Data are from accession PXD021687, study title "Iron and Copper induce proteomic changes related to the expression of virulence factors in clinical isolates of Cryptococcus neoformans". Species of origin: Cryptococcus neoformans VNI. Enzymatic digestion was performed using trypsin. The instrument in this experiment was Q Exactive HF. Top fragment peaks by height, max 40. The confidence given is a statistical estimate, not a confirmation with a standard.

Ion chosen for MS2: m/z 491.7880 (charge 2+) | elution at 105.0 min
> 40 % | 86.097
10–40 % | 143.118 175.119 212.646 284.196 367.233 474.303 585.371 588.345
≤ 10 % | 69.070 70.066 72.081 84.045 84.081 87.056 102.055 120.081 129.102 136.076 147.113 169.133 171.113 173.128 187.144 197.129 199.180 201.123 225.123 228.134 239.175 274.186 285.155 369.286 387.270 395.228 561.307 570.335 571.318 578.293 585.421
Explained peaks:
| m/z | ion |
|---|---|
| 175.119 | y1 +R |
| 274.186 | y2 +V |
| 588.345 | y5 +LSN |
| 201.123 | b2 +TV |
| 395.228 | b4 +PP |
| 570.335 | y5-H2O |
| 571.318 | y5-NH3 |
| 173.128 | a2 |
| 367.233 | a4 |
| 169.133 | int VP-CO |
| 197.129 | int VP |
| 70.066 | imm P |
| 72.081 | imm V |
| 86.097 | imm L/I |
| 87.056 | imm N |
Proposed sequence: TVPPLSNVR (strong, 95%)
Modifications: none; Chemical formula: C43H75N13O13; Monoisotopic mass: 981.5607 Da; Precursor mass error: +0.7 ppm; From protein: Chromatin structure-remodeling complex subunit RSC9 (CNAG_06744, J9VI40); Measured neutral mass: 981.561 Da